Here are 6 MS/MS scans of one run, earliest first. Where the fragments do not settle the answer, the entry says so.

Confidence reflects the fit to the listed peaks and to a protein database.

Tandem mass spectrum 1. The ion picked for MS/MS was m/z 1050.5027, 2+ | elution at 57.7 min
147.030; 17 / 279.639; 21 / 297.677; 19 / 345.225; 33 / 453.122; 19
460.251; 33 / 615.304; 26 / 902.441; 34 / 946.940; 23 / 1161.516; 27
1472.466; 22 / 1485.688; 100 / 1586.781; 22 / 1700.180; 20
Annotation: 345.225 = y3, 460.251 = y4, 615.304 = b6, 902.441 = y10, 1161.516 = y13, 1485.688 = y16
Putative peptide: NKEAATPQVSGDAAAGGN[Deamidated]DGLR (confidence 60%)
Precursor neutral mass: 2098.991 Da

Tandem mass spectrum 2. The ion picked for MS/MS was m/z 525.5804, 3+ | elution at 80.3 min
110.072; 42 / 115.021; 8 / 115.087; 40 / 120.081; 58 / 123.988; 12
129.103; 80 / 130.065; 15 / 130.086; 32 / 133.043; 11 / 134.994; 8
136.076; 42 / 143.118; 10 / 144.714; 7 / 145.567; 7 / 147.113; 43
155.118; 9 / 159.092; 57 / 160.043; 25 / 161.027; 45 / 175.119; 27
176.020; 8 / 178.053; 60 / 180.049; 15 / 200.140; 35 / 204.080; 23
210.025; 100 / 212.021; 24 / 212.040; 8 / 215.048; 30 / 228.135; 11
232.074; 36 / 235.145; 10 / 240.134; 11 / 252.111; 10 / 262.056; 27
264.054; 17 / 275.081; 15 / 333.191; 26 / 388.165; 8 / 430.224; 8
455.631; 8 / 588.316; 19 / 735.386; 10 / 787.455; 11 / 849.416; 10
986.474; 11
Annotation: 110.072 = imm H, 120.081 = imm F, 129.103 = y1-H2O, 130.086 = y1-NH3, 133.043 = imm C(cam), 147.113 = y1, 159.092 = imm W, 204.080 = a2, 232.074 = b2, 333.191 = y2, 388.165 = int C[Carbamidomethyl]NI, 588.316 = y5, 735.386 = y6, 849.416 = y7, 986.474 = y8
Putative peptide: AC[Carbamidomethyl]NIEHNFGPTWK via the M+1 peak (confidence 99%)
PTMs: carbamidomethylation on C2
Precursor neutral mass: 1573.719 Da (M+1 peak)
Residues whose order the peaks leave open: A1-C2, N3-E5, G9-T11

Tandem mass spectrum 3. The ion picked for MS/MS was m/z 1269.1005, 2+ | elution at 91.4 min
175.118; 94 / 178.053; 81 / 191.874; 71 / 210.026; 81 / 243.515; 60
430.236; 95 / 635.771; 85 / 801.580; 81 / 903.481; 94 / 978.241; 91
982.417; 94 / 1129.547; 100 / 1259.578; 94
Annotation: 175.118 = y1, 430.236 = y4, 903.481 = y9, 982.417 = b9, 1129.547 = y11, 1259.578 = prec-H2O++
Putative peptide: SSYTGERNSPWAAPEAAPAYPSAR via the M+1 peak (confidence 60%)
Precursor neutral mass: 2536.186 Da (M+1 peak)

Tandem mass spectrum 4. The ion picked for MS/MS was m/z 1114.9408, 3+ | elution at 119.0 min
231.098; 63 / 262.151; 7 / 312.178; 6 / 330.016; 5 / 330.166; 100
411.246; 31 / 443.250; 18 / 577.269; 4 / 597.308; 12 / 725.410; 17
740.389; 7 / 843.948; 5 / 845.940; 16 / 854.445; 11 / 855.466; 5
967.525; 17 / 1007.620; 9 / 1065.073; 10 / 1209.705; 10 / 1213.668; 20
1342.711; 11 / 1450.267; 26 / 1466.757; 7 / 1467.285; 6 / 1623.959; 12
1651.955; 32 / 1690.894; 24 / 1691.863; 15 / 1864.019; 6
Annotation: 231.098 = b2, 312.178 = y2, 330.166 = b3, 411.246 = y3, 443.250 = b4, 577.269 = int PNHEV, 597.308 = y5, 725.410 = y6, 740.389 = y12++, 845.940 = y14++, 854.445 = y7, 967.525 = y8, 1007.620 = b9, 1065.073 = b19++, 1213.668 = y10, 1342.711 = y11, 1450.267 = y25++, 1651.955 = b15
Putative peptide: TEVLPVVIRPPTSYVPNHEVFLEKADVHR via the M+1 peak (confidence 99%)
PTMs: none
Precursor neutral mass: 3341.801 Da (M+1 peak)
Residues whose order the peaks leave open: T1-E2, P5-R9, P10-V15, P16-N17, V20-F21, A25-D26, H28-R29

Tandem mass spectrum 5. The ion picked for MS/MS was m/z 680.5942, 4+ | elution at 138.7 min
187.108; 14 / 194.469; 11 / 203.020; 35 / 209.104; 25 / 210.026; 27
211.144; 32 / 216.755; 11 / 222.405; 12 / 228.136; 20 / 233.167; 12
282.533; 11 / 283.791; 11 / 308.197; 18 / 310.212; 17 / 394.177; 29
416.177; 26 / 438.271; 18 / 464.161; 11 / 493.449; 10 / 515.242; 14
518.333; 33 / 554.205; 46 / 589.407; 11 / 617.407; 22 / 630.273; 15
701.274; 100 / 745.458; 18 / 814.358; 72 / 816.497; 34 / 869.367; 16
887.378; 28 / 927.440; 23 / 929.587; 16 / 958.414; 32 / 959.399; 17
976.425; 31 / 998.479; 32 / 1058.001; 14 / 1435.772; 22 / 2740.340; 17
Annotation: 211.144 = int PL, 228.136 = int VQ, 308.197 = int PPL, 310.212 = int PLV, 394.177 = y3, 416.177 = b3, 438.271 = int PLVQ, 515.242 = b4, 518.333 = int PPLPL, 554.205 = y4, 617.407 = int PPLPLV, 630.273 = b5, 701.274 = y5, 814.358 = y6, 887.378 = b8-H2O, 927.440 = y7, 958.414 = b9-H2O, 976.425 = b9, 998.479 = y8
Putative peptide: FMHVDSTSAPPLPLVQAILFC[Carbamidomethyl]C[Carbamidomethyl]SK via the M+1 peak (confidence 90%)
PTMs: carbamidomethylation on C21 and carbamidomethylation on C22
Precursor neutral mass: 2718.348 Da (M+1 peak)
Residues whose order the peaks leave open: F1-H3, S6-A9, P10-Q16, C22-K24

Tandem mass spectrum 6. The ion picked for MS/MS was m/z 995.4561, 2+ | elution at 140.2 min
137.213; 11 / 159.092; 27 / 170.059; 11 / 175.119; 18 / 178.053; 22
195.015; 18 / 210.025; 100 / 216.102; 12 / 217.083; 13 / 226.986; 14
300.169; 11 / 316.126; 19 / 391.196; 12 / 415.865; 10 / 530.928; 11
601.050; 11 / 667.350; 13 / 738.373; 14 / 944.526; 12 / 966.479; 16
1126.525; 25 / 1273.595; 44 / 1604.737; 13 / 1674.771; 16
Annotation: 159.092 = imm W, 175.119 = y1, 316.126 = b2, 391.196 = y3, 667.350 = y5, 738.373 = y6, 966.479 = y8, 1126.525 = y9, 1273.595 = y10
Putative peptide: WEADTLFC[Carbamidomethyl]EVAYLSER via the M+1 peak (confidence 99%)
PTMs: carbamidomethylation on C8
Precursor neutral mass: 1988.898 Da (M+1 peak)
Residues whose order the peaks leave open: W1-E2, A3-L6, E9-V10, Y12-L13, S14-E15

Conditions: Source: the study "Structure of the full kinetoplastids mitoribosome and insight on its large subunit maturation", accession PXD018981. Species in the dataset: Leishmania tarentolae and Trypanosoma cruzi cruzi. Cryo-EM study of mitoribosomes purified from the kinetoplastid parasites Leishmania tarentolae and Trypanosoma cruzi. Proteomics of the purified mitoribosome samples identifies their protein composition. The two species are analysed separately, without a treatment comparison. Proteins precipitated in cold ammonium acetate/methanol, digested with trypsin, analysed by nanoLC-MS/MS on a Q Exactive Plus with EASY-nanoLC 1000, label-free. The digest was prepared with trypsin. The fragmentation method was HCD.